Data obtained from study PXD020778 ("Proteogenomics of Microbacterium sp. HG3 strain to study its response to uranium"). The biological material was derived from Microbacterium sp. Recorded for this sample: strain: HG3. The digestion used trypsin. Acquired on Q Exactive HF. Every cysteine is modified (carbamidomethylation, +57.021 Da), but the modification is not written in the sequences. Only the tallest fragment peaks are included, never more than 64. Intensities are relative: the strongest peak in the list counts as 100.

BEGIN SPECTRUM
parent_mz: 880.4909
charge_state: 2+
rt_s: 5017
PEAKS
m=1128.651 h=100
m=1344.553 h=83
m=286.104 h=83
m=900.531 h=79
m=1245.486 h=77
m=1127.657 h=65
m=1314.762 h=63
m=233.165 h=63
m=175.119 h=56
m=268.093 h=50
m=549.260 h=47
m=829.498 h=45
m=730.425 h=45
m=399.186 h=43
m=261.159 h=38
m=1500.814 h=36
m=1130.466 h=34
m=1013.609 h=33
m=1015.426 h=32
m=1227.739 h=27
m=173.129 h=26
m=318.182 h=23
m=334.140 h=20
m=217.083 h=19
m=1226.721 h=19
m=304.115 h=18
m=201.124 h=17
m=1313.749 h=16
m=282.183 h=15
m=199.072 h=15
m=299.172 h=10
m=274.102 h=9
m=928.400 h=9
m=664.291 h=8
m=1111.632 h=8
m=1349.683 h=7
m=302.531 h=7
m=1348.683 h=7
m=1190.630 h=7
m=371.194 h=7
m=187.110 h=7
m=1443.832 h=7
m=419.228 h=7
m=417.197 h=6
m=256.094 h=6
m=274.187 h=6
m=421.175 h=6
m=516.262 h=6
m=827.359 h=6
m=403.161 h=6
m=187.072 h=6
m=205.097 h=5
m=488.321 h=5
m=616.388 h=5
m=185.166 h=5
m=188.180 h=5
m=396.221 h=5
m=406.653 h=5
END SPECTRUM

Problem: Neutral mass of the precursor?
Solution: It is 1758.967 Da, since (m/z − 1.00728) × 2 gives that value.

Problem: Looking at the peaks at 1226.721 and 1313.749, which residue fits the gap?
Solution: gap=87.028; residue=serine (S); residue mass=87.032

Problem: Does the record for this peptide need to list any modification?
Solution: No, none to report.

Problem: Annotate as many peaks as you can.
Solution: y1 (175.119), a2 (233.165), GES-18 internal (256.094), b2 (261.159), GES internal (274.102), y2 (274.187), NLA internal (299.172), b3 (318.182), FGE internal (334.140), FGES internal (421.175), y4 (488.321), y5 (616.388), y6 (730.425), y7 (829.498), y8 (900.531), y9 (1013.609), y10 (1127.657), y11 (1226.721), y12 (1313.749)

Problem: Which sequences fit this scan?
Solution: {"LFGESVNLAVNQTLVR": "99%"}
Likely also present: DTSIVDDSTYDGWMR (2+), giving b2 (217.083), b3 (304.115), b4 (417.197), y4 (549.260), y5 (664.291), y7 (928.400), y8 (1015.426), y9 (1130.466), y10 (1245.486), y11 (1344.553)